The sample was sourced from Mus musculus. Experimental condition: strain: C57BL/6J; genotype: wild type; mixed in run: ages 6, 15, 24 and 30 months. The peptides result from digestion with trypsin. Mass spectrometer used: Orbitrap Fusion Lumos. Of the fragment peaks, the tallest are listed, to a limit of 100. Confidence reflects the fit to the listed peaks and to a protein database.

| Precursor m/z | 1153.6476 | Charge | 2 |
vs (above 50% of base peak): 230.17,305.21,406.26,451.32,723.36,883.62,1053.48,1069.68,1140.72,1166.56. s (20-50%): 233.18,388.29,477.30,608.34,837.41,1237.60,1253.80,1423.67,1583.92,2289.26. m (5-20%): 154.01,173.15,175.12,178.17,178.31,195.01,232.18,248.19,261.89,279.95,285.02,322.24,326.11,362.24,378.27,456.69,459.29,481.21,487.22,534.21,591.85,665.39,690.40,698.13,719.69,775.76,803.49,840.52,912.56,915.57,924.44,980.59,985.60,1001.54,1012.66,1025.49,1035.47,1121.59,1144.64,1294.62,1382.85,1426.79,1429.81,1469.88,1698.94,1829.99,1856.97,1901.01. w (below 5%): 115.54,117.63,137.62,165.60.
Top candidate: (tmtpro)-TAMDNSEIAGEK(tmtpro)K(tmtpro), very strong, 99%
PTMs: a TMTpro tag on the N-terminus, a TMTpro tag on K12 and a TMTpro tag on K13
Elemental formula: C80[13C]21H171N19[15N]6O32S
Calculated mass: 2305.2769 Da
Backbone bonds with an ion: 12 of 12
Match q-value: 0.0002
Source protein: MICOS complex subunit Mic60 (Immt, Q8CAQ8)
Location: 257-269
Taxon: Mus musculus
Measured neutral mass: 2305.281 Da
Annotation: 305.21 whole tag, 378.27 a1, 406.26 b1, 451.32 y1, 459.29 b2-H2O, 477.30 b2, 608.34 b3, 690.40 int. AGEK(tmtpro), 723.36 b4, 837.41 b5, 883.62 y2, 924.44 b6, 1012.66 y3, 1025.49 a7, 1035.47 b7-H2O, 1053.48 b7, 1069.68 y4, 1140.72 y5, 1144.64 p-H2O 2+, 1166.56 b8, 1237.60 b9, 1253.80 y6, 1294.62 b10, 1382.85 y7, 1423.67 b11, 1469.88 y8, 1583.92 y9, 1698.94 y10, 1829.99 y11, 1901.01 y12